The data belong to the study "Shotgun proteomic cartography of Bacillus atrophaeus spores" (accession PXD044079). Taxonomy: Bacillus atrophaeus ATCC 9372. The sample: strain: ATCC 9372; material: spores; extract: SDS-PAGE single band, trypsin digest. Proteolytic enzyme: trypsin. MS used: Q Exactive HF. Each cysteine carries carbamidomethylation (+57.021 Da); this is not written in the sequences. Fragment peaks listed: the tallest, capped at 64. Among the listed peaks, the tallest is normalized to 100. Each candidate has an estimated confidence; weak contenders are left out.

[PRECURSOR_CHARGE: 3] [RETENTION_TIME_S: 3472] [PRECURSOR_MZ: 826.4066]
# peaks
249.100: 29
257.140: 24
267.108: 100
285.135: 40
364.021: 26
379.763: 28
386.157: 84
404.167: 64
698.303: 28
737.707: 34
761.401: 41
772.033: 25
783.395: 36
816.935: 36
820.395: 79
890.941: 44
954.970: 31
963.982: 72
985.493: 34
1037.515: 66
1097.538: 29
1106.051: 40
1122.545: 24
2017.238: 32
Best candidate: EHHFFTLTNLDHSHGTGATNLK (0.90)
Calculated mass: 2476.1884 Da; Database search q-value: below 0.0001; Stretches of unproven order: E1-H2, T6-L7, T8-D11, S13-H14, G15-K22
Fragment assignments:
* 267.108 = b2
* 386.157 = b3-H2O
* 820.395 = p-H2O³⁺
* 963.982 = y18²⁺
* 1037.515 = y19²⁺
* 404.167 = b3
* 761.401 = y8
* 1106.051 = y20²⁺
* 285.135 = internal HF
* 783.395 = y15²⁺
* 985.493 = y10
* 954.970 = y18-H2O²⁺
* 249.100 = b2-H2O
* 1097.538 = y20-NH3²⁺
* 698.303 = b5
* 1122.545 = y11
* 257.140 = internal HF-CO